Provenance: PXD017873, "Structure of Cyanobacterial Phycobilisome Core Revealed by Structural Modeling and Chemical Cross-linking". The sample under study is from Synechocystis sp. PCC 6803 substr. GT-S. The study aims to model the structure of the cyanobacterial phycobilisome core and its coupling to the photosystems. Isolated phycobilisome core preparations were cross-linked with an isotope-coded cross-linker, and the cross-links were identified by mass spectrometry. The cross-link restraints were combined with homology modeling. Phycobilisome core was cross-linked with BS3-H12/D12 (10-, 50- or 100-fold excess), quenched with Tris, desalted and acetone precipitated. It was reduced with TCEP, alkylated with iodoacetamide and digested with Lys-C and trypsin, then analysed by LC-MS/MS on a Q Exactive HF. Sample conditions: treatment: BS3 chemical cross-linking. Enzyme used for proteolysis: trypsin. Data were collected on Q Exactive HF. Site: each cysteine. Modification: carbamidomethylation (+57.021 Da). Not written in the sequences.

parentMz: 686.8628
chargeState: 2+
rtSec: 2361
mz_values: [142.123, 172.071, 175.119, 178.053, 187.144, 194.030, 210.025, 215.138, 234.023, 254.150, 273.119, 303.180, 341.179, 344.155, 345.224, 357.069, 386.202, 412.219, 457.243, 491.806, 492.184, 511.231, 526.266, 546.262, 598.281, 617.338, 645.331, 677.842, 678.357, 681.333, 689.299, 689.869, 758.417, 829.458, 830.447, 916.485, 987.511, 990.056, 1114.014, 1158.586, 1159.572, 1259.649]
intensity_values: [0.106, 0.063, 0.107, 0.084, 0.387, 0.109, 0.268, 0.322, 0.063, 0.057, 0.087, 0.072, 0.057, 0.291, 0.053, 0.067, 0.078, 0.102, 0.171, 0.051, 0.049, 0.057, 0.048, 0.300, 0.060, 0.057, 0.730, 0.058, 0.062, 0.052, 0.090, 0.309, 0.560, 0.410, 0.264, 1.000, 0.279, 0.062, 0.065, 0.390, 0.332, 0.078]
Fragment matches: y(1) +R (175.119) | y(5) (546.262) | y(6) +V (645.331) | y(7) +I (758.417) | y(8) +A (829.458) | y(9) +S (916.485) | y(10) +A (987.511) | y(12) +GN (1158.586) | y(13) +T (1259.649) | b(2) +IT (215.138) | b(4) +GN (386.202) | b(5) +A (457.243) | b(3)-H2O (254.150) | b(6)-H2O (526.266) | b(7)-NH3 (598.281) | a(2) (187.144) | precursor-NH3²⁺ (678.357) | internal-GN (172.071) | internal-TGN (273.119) | internal-TGNA (344.155)
Best hit: ITGNASAIVS(+27.99)NAAR
Estimated confidence: 85%
Competing matches: nothing close
Modifications: formylation on S10 | Theoretical neutral mass: 1371.7106 Da | Mass error: +0.3 ppm | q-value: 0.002 | From protein: C-phycocyanin beta subunit (cpcB, Q54714) | Location: 44-57 | Residues whose order the peaks leave open: G3-N4, S10-A13